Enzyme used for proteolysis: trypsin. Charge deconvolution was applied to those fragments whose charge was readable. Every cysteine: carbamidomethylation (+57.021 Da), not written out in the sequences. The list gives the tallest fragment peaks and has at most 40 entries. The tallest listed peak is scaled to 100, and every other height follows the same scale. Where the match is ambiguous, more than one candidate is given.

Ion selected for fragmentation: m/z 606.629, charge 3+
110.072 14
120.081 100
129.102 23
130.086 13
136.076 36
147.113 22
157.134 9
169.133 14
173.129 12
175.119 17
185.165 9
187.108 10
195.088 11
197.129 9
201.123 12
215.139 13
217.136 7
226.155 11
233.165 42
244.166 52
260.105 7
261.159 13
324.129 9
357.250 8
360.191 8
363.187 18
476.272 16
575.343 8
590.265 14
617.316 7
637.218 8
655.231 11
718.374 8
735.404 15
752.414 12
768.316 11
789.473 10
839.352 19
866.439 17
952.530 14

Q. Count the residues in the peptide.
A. 16 residues in total.

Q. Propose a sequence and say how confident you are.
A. {"GHEN[Deamidated]ESLALMQSYLPK": 0.95}

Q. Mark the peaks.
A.
m/z 244.166: y2
m/z 136.076: Imm-Y
m/z 129.102: y1-H2O
m/z 147.113: y1
m/z 839.352: b8
m/z 866.439: y7
m/z 735.404: y6
m/z 110.072: Imm-H
m/z 130.086: y1-NH3
m/z 226.155: y2-H2O
m/z 195.088: b2
m/z 768.316: b7
m/z 655.231: b6
m/z 324.129: b3
m/z 357.250: y3
m/z 718.374: y6-NH3
m/z 637.218: b6-H2O

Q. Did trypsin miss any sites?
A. None present.

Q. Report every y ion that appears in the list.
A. y1, y2, y3, y6 and y7.